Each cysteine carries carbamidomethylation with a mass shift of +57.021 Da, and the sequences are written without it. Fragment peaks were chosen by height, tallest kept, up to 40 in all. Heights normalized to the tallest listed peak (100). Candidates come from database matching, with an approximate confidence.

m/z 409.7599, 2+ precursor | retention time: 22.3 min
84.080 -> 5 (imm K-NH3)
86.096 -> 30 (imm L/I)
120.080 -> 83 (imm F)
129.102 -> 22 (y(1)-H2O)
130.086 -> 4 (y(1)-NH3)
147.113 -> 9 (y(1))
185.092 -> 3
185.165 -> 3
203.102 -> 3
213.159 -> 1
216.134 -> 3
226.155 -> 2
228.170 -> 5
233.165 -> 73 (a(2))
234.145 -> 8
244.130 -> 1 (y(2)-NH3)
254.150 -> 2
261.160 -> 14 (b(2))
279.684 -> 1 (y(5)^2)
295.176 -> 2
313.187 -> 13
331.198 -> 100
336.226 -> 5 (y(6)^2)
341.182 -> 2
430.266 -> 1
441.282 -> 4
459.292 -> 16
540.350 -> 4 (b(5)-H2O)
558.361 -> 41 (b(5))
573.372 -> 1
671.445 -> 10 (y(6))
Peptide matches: {"FILALNK": 0.90}
PTMs: none
Chemical formula: C40H67N9O9
Theoretical neutral mass: 817.5062 Da
Intensity explained: 64%
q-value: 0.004
Taxon: Prevotella intermedia
Precursor neutral mass: 817.505 Da

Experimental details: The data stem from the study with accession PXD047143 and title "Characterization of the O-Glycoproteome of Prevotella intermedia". Sample organism: Prevotella intermedia ATCC 25611 = DSM 20706. Sample details: strain: ATCC 25611. Protease for the digest: trypsin. The peptides were measured on Orbitrap Fusion Lumos.